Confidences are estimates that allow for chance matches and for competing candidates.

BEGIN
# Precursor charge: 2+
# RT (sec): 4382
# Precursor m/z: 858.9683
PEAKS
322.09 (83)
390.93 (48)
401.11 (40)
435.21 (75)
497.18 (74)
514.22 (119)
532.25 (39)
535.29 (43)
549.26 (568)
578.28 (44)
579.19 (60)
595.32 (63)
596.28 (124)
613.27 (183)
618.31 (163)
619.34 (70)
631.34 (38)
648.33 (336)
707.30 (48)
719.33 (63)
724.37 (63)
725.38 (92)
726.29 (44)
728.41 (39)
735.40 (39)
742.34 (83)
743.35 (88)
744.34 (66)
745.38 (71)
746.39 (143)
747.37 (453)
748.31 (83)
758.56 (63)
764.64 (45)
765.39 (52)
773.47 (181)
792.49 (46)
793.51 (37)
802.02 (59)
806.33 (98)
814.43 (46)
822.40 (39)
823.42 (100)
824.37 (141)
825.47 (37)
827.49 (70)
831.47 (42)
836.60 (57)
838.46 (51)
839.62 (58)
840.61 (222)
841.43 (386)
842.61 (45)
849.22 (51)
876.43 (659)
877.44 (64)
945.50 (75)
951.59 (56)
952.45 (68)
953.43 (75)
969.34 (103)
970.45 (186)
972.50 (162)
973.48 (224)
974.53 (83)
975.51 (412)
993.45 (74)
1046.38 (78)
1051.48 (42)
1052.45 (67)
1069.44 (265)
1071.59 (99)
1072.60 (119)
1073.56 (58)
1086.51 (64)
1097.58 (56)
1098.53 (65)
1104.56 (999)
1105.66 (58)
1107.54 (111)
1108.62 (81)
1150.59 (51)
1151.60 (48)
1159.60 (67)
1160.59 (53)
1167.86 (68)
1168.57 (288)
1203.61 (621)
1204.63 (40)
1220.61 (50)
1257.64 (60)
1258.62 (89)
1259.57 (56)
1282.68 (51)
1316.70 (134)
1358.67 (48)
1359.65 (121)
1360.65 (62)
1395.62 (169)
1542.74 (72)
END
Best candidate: ASNQLVEVEVVNIFR
P(correct): 0.99
Other possibilities: none in contention
Mods: none
Calculated monoisotopic mass: 1715.9206 Da
Explained intensity: 64%
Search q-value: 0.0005
Fragment ions: y2 (322.09), y3 (435.21), y4 (549.26), y5 (648.33), y6 (747.37), y7 (876.43), y8 (975.51), y9 (1104.56), y10 (1203.61), y11 (1316.70), b4 (401.11), b5 (514.22), b6 (613.27), b7 (742.34), b8 (841.43), b9 (970.45), b10 (1069.44), b11 (1168.57), b12 (1282.68), b13 (1395.62), b14 (1542.74), y4-NH3 (532.25), y5-NH3 (631.34), y9-H2O (1086.51), b5-NH3 (497.18), b6-H2O (595.32), b6-NH3 (596.28), b7-H2O (724.37), b7-NH3 (725.38), b8-NH3 (824.37), b9-H2O (952.45), b9-NH3 (953.43), b10-H2O (1051.48), b10-NH3 (1052.45), b11-H2O (1150.59), b8-H2O or y14(2+) (823.42), b7-NH3+i (726.29), y6+i (748.31), b8-NH3+i (825.47), b8+i (842.61), y7+i (877.44), y9+i (1105.66), y10+i (1204.63)

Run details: The digesting enzyme was trypsin. MS/MS on LTQ Orbitrap Velos, fragmentation by CID. Fragment masses are of low resolution, good to about 0.5 m/z.